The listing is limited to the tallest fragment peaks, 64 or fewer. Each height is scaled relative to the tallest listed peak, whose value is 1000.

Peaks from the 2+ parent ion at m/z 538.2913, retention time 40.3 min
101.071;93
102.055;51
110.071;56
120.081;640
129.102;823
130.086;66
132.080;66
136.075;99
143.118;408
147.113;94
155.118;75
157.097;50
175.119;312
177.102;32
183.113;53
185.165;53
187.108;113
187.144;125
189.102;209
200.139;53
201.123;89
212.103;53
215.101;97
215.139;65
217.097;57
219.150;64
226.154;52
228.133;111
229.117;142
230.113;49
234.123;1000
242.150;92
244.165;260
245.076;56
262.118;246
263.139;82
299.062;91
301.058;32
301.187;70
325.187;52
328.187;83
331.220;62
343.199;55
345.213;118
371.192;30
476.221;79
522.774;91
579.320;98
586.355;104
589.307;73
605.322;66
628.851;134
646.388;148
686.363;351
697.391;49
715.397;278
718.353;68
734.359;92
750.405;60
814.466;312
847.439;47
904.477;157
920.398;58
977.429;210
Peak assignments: 147.113 (y1) | 244.165 (y2) | 345.213 (y3) | 586.355 (y5) | 715.397 (y6) | 814.466 (y7) | 262.118 (b2) | 129.102 (y1-H2O) | 130.086 (y1-NH3) | 226.154 (y2-H2O) | 328.187 (y3-NH3) | 228.133 (y4-H2O^2+) | 697.391 (y6-H2O) | 234.123 (a2) | 325.187 (int(IQT-H2O)) | 343.199 (int(IQT)) | 371.192 (int(EIQ)) | 101.071 (immonium Q) | 102.055 (immonium E) | 120.081 (immonium F)
Likeliest peptide: [Carbamidomethyl]-GFVEIQTPK, 65% or anything else, 35%
Measured neutral mass: 1074.568 Da

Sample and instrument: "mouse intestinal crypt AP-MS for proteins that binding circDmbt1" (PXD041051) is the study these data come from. In terms of species, the sample is from Mus musculus. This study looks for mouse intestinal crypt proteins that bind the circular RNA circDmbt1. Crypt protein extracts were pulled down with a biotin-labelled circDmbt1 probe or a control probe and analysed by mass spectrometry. Sample conditions: material: intestinal crypt protein extract; treatment: circDmbt1 RNA probe pull-down; extract: biotin RNA probe pull-down eluate. Digested with trypsin. MS2 spectra: HCD, acquired on Q Exactive.